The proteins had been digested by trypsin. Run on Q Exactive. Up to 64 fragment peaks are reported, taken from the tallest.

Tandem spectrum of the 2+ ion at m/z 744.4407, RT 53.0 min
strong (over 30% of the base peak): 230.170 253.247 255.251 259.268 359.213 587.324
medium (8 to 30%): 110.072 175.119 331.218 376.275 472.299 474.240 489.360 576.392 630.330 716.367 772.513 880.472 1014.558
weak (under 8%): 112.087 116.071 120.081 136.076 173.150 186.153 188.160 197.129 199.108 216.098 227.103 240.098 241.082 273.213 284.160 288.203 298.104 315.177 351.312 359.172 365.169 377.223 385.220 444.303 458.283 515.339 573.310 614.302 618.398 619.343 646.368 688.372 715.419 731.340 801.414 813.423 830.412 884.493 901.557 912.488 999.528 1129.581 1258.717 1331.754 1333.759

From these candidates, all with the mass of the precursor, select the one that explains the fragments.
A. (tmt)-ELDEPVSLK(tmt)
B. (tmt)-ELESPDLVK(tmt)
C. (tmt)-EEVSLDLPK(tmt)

It's A: (tmt)-ELDEPVSLK(tmt). Matched ions (b and y): 12 for A, 4 for B and 4 for C.

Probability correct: 99%
Peak identities:
* 230.170 = whole tag
* 587.324 = b3
* 359.213 = b1
* 376.275 = y1
* 772.513 = y5
* 716.367 = b4
* 576.392 = y3
* 331.218 = a1
* 489.360 = y2
* 472.299 = b2
* 901.557 = y6
* 912.488 = b6
* 999.528 = b7
* 688.372 = a4
* 813.423 = b5
* 884.493 = a6
* 284.160 = PVS internal
* 444.303 = a2